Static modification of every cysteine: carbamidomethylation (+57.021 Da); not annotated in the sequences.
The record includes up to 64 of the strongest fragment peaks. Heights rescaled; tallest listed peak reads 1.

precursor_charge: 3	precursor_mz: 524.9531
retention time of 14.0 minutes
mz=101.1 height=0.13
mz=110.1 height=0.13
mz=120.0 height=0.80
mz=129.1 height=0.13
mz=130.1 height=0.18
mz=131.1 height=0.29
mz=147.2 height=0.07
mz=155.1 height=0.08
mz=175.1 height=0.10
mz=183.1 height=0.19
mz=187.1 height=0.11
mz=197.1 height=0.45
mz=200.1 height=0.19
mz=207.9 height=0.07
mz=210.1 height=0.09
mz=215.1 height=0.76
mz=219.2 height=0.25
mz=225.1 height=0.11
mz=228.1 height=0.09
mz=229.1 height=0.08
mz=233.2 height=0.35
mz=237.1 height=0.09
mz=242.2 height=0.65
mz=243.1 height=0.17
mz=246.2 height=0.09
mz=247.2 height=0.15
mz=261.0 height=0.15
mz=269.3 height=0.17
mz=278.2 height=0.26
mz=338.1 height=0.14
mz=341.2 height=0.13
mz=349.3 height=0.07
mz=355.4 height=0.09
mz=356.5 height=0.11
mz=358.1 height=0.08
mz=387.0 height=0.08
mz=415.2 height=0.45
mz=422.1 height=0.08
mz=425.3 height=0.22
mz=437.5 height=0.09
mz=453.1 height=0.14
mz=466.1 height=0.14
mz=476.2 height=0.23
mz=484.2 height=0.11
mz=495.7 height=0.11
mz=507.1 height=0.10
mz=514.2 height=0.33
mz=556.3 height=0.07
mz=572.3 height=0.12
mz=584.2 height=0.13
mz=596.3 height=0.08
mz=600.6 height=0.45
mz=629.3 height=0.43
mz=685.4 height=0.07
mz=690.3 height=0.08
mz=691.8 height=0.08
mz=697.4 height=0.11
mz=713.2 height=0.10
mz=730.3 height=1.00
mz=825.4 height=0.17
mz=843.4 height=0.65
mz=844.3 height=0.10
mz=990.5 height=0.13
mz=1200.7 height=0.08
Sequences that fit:
1. EILQVFLTDVHMK (0.99)
Elemental formula: C72H117N17O20S | Precursor mass error: -0.4 ppm | Bonds covered: 9 of 12 | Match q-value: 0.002 | Neutral mass: 1571.837 Da | Residues the ladder does not order: E1-Q4
Fragment annotation: 110.1 = Imm-H, 120.0 = Imm-F, 129.1 = y1-H2O, 130.1 = y1-NH3, 147.2 = y1, 207.9 = y3^2, 215.1 = a2, 225.1 = b2-H2O, 261.0 = y2-NH3, 278.2 = y2, 338.1 = b3-H2O, 415.2 = y3, 422.1 = y7^2 or b7^2, 466.1 = b4-H2O, 484.2 = b4, 495.7 = y8^2, 514.2 = y4, 629.3 = y5, 730.3 = y6, 843.4 = y7, 844.3 = y7 iso1, 990.5 = y8, 1200.7 = y10-NH3

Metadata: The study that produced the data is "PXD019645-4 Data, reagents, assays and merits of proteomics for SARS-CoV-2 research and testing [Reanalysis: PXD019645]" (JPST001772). Protein digestion was performed with trypsin. The spectra were recorded on Orbitrap Fusion Lumos. MS2 resolution: low (0.5 m/z tolerance).